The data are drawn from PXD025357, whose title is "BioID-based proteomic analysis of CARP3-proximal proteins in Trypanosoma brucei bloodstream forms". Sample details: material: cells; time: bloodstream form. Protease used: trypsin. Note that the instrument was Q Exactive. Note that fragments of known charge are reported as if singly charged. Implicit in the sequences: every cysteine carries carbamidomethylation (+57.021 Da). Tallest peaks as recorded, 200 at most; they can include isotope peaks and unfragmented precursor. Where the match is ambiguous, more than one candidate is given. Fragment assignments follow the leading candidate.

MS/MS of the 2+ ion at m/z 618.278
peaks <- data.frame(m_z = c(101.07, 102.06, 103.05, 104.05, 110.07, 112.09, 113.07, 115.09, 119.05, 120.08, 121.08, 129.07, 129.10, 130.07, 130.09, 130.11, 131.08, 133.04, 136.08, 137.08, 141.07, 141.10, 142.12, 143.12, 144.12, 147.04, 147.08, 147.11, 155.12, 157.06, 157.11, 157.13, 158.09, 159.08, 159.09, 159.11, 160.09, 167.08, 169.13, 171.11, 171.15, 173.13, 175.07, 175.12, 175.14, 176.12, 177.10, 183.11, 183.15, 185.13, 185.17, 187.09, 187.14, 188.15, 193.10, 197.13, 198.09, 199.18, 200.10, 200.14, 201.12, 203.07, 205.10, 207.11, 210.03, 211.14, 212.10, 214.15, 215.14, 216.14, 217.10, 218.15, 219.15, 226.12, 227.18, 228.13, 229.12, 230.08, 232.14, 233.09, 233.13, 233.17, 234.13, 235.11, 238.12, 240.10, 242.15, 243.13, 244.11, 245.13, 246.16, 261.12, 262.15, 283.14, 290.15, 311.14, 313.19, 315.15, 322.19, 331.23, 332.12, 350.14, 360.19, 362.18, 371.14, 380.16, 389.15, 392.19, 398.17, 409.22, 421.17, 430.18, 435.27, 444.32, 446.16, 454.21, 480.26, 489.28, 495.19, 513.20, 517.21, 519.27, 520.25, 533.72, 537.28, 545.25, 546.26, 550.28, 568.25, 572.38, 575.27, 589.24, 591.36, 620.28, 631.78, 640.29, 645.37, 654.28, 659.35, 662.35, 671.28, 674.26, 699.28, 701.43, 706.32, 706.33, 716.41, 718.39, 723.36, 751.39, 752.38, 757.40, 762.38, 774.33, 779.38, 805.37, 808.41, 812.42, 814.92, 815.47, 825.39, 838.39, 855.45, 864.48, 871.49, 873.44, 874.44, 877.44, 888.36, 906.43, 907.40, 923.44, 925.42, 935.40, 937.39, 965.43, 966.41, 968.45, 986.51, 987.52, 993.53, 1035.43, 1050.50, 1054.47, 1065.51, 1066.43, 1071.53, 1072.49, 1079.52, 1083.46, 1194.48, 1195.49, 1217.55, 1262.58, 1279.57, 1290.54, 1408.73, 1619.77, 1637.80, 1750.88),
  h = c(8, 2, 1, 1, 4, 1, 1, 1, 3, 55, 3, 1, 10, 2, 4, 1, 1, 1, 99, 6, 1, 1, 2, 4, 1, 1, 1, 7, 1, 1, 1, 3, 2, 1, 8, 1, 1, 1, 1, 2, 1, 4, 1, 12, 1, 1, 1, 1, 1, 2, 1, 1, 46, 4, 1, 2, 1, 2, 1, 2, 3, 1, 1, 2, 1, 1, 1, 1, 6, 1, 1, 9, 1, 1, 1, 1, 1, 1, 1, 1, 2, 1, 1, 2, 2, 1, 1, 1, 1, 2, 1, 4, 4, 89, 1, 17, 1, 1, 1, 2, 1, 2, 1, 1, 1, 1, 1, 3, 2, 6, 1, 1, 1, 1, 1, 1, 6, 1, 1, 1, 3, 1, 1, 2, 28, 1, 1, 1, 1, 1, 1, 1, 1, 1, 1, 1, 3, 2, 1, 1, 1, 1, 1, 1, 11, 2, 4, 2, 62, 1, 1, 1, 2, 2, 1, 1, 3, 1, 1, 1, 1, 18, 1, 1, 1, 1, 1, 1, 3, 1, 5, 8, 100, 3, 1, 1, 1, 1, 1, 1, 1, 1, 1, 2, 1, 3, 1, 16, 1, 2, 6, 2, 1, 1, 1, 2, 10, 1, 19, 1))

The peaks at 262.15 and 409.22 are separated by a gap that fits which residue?
The interval measures 147.07 and matches phenylalanine (F), residue mass 147.07.

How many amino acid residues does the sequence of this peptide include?
Residues: 10.

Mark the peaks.
int. GA-CO at 101.07; imm(R-NH3) at 112.09; imm(F) at 120.08; imm(F)+i at 121.08; int. GA at 129.07; imm(Y) at 136.08; imm(Y)+i at 137.08; y1-H2O at 157.11; y1-NH3 at 158.09; imm(W) at 159.09; imm(W)+i at 160.09; int. SD-CO at 175.07; y1 at 175.12; y1+i at 176.12; int. SD at 203.07; int. FS-CO at 207.11; int. FS-H2O at 217.10; int. FS at 235.11; int. WG at 244.11; y2-NH3 at 245.13; y2 at 262.15; a2 at 283.14; b2 at 311.14; int. WGA at 315.15; int. FSD-H2O at 332.12; int. FSD at 350.14; y6^2 at 362.18; int. SDW-H2O at 371.14; b3-H2O at 380.16; int. SDW at 389.15; y3-NH3 at 392.19; b3 at 398.17; y3 at 409.22; int. DWGA at 430.18; int. SDWG at 446.16; y8-H2O^2 at 454.21; y4 at 480.26; b4-H2O at 495.19; b4 at 513.20; y5-H2O at 519.27; y5-NH3 at 520.25; y5 at 537.28; a5 at 671.28; b5 at 699.28; y6-NH3 at 706.33; y6 at 723.36; y7 at 838.39; y8-H2O at 907.40; y8 at 925.42; y9-H2O at 1054.47; y9 at 1072.49

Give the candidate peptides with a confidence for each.
YFSDWGAFSR [99%]

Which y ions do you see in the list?
y1, y2, y3, y4, y5, y6, y7, y8 and y9.

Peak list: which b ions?
b2, b3, b4 and b5.

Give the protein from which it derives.
Retrotransposon hot spot (RHS) protein, putative (3B10.180, Q584M8), residues 739 to 748; number of other genes with the same peptide: 3.